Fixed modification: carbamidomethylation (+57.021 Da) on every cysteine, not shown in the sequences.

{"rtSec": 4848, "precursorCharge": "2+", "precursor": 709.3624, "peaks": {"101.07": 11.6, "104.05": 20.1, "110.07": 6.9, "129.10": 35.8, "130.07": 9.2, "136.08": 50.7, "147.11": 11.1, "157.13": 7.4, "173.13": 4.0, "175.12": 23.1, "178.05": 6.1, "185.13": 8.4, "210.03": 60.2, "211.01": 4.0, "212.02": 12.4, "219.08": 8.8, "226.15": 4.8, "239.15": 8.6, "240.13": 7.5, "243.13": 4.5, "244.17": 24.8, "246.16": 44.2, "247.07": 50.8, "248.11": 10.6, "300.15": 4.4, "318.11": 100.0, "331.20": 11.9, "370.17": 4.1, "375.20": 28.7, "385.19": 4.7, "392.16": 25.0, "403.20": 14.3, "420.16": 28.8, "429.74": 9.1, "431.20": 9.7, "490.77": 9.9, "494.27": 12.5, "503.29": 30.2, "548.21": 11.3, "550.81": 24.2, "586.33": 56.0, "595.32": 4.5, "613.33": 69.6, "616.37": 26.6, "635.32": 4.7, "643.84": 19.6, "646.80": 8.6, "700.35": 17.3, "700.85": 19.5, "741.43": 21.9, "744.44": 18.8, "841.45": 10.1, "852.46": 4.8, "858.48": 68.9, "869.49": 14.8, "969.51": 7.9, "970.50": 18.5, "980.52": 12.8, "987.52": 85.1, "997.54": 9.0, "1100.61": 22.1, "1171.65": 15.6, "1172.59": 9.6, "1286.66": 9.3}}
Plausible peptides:
- MDALENQLKEAR: 0.99
Modified residues: none; Molecular formula: C58H100N18O21S; Precursor mass error: +5.0 ppm; Share of listed intensity explained: 62%; Precursor neutral mass: 1416.710 Da; Stretches of unproven order: none
Identified fragments:
318.11 → b3
987.52 → y8
858.48 → y7
586.33 → y10²⁺
247.07 → b2
246.16 → y2
503.29 → y4
375.20 → y3
616.37 → y5
550.81 → y9²⁺
175.12 → y1
1100.61 → y9
104.05 → imm(M)
643.84 → y11²⁺
700.85 → precursor-NH3²⁺
744.44 → y6
970.50 → y8-NH3
700.35 → precursor-H2O²⁺
1171.65 → y10
403.20 → a4
494.27 → y8²⁺
101.07 → imm(Q)
841.45 → y7-NH3
431.20 → b4
1286.66 → y11
429.74 → y7²⁺
219.08 → a2
185.13 → internal-AL
969.51 → y8-H2O
157.13 → internal-AL-CO
635.32 → y11-NH3²⁺
243.13 → internal-LE
300.15 → internal-DAL

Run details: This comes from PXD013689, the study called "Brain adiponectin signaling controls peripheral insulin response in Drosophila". Organism(s): Drosophila melanogaster. Experimental condition: material: whole larvae lysate; extract: anti-Myc immunoprecipitation. The protease used was trypsin. Run on Q Exactive.